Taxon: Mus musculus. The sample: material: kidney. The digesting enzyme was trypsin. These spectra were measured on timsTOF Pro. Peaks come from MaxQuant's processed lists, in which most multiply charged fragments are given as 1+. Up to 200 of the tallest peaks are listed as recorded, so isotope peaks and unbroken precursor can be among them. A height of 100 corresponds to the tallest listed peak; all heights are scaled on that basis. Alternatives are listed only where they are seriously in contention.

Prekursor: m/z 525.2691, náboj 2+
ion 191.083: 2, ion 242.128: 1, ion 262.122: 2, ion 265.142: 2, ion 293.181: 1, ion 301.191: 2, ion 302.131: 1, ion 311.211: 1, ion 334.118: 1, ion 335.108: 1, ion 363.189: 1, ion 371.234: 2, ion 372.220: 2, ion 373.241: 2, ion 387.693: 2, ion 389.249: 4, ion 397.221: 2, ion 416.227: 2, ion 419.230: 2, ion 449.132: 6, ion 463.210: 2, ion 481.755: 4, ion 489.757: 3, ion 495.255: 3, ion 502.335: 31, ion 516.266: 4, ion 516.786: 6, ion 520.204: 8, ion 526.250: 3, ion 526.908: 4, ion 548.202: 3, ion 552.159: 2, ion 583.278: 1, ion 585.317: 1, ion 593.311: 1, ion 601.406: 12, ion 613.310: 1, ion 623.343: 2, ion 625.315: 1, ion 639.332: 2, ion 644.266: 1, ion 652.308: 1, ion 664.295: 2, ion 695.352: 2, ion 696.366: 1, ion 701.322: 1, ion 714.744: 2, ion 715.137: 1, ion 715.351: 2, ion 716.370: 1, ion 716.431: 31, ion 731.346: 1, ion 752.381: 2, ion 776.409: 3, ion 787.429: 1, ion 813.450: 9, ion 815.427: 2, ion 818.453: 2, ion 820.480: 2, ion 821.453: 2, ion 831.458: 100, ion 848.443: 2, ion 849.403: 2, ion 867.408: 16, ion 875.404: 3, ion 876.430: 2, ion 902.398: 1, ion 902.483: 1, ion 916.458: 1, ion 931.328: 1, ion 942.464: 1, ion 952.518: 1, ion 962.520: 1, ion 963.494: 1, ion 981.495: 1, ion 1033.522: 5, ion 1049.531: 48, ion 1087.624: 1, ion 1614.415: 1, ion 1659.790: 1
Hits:
1. SMDDVIK(hib)R, 0.90
Mods: hydroxyisobutyrylation on K7; Elemental formula: C43H76N12O16S; Calculated mass: 1048.5223 Da; Precursor mass error: +1.3 ppm; Cleavages seen: 7 of 7; Protein: Aldehyde dehydrogenase, cytosolic 1 (Aldh1a7, O35945); Taxon: Mus musculus; Measured neutral mass: 1048.524 Da; Stretches of unproven order: none
Fragment assignments: y(6) = 831.46 | prec = 1049.53 | y(5) = 716.43 | y(3) = 502.34 | y(4) = 601.41 | y(6)-H2O = 813.45 | a(5) = 520.20 | b(4) = 449.13 | prec-H2O++ = 516.27 | y(2) = 389.25 | y(7)++ = 481.76 | b(5) = 548.20 | b(7) = 875.40 | y(2)-NH3 = 372.22 | y(6)++ = 416.23 | a(2) = 191.08